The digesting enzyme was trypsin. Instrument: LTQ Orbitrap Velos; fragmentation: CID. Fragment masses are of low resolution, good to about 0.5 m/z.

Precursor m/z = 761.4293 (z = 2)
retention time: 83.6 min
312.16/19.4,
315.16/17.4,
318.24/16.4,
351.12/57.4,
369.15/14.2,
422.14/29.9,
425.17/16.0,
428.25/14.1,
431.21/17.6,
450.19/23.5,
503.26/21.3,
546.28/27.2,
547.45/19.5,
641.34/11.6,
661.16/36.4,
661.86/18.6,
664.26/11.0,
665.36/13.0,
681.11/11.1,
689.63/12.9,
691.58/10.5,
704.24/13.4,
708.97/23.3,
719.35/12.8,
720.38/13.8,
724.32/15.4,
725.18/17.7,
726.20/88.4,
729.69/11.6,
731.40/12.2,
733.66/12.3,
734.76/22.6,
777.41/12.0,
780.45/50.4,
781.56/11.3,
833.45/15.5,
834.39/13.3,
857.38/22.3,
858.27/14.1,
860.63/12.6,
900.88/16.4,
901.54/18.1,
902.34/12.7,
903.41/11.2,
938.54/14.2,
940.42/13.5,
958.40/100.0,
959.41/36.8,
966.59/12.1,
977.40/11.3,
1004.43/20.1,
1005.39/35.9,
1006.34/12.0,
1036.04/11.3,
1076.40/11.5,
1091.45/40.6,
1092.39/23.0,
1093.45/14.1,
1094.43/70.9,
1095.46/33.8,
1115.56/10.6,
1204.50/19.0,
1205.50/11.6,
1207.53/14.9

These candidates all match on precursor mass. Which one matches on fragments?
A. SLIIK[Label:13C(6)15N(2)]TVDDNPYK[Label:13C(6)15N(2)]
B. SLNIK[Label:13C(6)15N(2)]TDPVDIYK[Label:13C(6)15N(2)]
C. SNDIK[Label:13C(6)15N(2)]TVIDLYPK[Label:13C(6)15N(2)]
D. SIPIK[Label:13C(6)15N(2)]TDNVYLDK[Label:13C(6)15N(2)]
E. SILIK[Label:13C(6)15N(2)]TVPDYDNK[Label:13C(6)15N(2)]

B, SLNIK[Label:13C(6)15N(2)]TDPVDIYK[Label:13C(6)15N(2)]. The counts of b and y ions that match are 7 for A, 15 for B, 4 for C, 3 for D and 9 for E.

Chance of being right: 99%
Fragment matches: {"958.40": "y8", "1094.43": "y9", "780.45": "b7", "1091.45": "b10", "959.41": "y8 isotope", "661.16": "y11^2+", "1095.46": "y9 isotope", "546.28": "y4 or b5-18", "1092.39": "b10 isotope", "857.38": "y7", "1204.50": "b11", "431.21": "y3", "315.16": "b3", "318.24": "y2", "724.32": "y6-18", "1207.53": "y10", "858.27": "y7 isotope", "428.25": "b4", "940.42": "y8-18", "665.36": "b6", "1205.50": "b11 isotope", "781.56": "b7 isotope"}